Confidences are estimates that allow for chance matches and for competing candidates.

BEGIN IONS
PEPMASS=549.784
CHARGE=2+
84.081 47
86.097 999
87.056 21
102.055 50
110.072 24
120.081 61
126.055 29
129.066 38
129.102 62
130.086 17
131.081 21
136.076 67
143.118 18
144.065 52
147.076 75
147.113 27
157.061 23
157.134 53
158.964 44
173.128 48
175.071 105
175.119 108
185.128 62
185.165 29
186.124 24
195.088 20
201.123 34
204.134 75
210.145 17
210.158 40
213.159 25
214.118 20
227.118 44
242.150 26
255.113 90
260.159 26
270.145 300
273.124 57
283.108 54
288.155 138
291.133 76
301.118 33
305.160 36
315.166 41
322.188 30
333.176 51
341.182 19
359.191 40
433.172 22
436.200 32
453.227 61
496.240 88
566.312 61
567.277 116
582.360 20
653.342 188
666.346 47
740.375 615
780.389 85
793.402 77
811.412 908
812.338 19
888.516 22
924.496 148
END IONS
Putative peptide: SSIASSIMFR
Est. probability: 99%
Competing matches: n/a
Molecular formula: C47H79N13O15S
Protein match: Putative adhesin (NCAV_1344, A0A2K5AS86)
Order not shown by the fragments: none
Fragment annotation:
86.10,imm L/I
120.08,imm F
147.08,a2
157.06,b2-H2O
157.13,internal IA-CO
173.13,internal SI-CO
175.07,b2
175.12,y1
185.13,internal IA
201.12,internal SI
260.16,a3
270.15,b3-H2O
288.16,b3
305.16,y2-NH3
322.19,y2
341.18,b4-H2O
359.19,b4
436.20,y3-NH3
453.23,y3
566.31,y4
653.34,y5
740.38,y6
793.40,y7-H2O
811.41,y7
924.50,y8

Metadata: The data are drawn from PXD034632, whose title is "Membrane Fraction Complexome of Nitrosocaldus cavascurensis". This one is from Candidatus Nitrosocaldus cavascurensis. The study investigates the subunit composition of the archaeal ammonia monooxygenase (AMO) complex using blue-native PAGE complexome profiling of membrane protein complexes. This dataset covers the thermophilic ammonia-oxidizing archaeon Nitrosocaldus cavascurensis, grown as a bioreactor batch culture; selected gel bands from one membrane preparation were analysed by mass spectrometry. Sample details: material: cell membrane fraction; medium: freshwater medium with 1 mM ammonium chloride and 1 mM pyruvate; setting: bioreactor batch culture at 68 °C, pH 7.0; extract: n-dodecyl-beta-D-maltoside solubilized membrane proteins, blue-native PAGE gel bands. The peptides result from digestion with trypsin. Spectrometer: Q Exactive HF. The peak lists were processed by MaxQuant, which moves fragments of known charge to their 1+ m/z.